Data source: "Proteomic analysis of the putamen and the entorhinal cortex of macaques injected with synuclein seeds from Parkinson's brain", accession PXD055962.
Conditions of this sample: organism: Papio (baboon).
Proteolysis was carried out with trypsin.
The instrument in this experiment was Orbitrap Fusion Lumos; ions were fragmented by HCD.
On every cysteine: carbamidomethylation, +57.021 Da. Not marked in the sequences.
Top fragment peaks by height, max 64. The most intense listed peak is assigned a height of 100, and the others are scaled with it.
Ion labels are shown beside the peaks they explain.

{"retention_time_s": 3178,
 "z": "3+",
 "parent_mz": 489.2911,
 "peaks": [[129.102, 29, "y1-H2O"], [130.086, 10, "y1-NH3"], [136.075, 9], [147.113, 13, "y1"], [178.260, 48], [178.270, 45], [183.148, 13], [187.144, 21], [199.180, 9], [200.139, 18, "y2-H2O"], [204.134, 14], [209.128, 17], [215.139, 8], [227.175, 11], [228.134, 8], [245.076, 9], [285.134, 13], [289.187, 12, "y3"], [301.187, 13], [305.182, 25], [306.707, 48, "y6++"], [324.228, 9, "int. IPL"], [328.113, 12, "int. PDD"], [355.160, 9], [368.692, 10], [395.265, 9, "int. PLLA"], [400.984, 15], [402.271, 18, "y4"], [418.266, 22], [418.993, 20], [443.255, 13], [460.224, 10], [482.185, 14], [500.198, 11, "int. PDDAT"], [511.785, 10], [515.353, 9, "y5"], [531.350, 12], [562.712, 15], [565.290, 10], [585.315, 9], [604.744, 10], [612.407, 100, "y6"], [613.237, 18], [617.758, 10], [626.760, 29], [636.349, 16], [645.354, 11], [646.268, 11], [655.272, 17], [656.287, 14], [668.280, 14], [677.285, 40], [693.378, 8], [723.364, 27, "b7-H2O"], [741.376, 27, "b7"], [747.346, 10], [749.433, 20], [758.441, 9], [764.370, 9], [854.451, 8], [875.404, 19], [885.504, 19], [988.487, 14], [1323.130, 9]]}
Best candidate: LKPDDATIPLLAAK (0.90)
PTMs: none | Share of listed intensity explained: 32% | Bonds covered: 6 of 13 | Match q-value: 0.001 | From protein: Tetratricopeptide repeat protein 7B (TTC7B, A0A2I3NHH9) | Protein positions: 407-420